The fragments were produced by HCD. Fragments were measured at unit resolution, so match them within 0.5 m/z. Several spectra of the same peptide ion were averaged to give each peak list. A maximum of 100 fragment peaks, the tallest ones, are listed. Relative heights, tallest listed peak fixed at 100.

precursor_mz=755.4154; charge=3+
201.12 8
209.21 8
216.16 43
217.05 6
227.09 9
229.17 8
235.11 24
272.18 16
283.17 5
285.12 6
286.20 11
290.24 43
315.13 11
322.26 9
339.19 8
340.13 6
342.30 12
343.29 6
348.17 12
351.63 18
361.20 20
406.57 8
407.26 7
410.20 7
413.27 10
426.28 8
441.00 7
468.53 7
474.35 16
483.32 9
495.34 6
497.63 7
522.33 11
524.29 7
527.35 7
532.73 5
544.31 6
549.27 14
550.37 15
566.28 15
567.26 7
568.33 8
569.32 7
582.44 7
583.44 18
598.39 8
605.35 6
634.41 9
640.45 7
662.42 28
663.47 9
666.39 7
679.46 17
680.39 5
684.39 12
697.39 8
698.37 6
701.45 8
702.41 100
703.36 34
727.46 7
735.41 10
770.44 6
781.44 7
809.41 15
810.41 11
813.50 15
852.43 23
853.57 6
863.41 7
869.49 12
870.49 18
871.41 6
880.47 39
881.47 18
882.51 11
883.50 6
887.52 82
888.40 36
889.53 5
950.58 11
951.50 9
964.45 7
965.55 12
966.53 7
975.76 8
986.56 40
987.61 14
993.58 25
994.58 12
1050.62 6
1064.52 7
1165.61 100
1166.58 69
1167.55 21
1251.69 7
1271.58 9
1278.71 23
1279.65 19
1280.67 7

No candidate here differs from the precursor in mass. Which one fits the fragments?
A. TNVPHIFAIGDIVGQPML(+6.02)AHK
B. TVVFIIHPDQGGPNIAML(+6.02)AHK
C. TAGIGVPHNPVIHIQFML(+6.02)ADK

Result: A, TNVPHIFAIGDIVGQPML(+6.02)AHK. The number of matched b and y ions is 23 for A, 7 for B and 6 for C.

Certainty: 99%
Interpreted peaks: {"b11": 1165.61, "y6": 702.41, "y8": 887.52, "b11 13C": 1166.58, "b2": 216.16, "y9": 986.56, "b8": 880.47, "y8 13C": 888.40, "y6 13C": 703.36, "b6": 662.42, "b9": 993.58, "b12": 1278.71, "b12 13C": 1279.65, "b11^2": 583.44, "b8 13C": 881.47, "y8-NH3": 870.49, "y4": 474.35, "b7": 809.41, "y7-NH3": 813.50, "y10^2": 550.37, "b5": 549.27, "y9 13C": 987.61, "a9": 965.55, "b9 13C": 994.58, "y8-H2O": 869.49, "b3": 315.13, "a6": 634.41, "y12": 1271.58, "b6 13C": 663.47, "y18^2": 975.76, "b10": 1050.62, "y5": 605.35, "y8-NH3 13C": 871.41}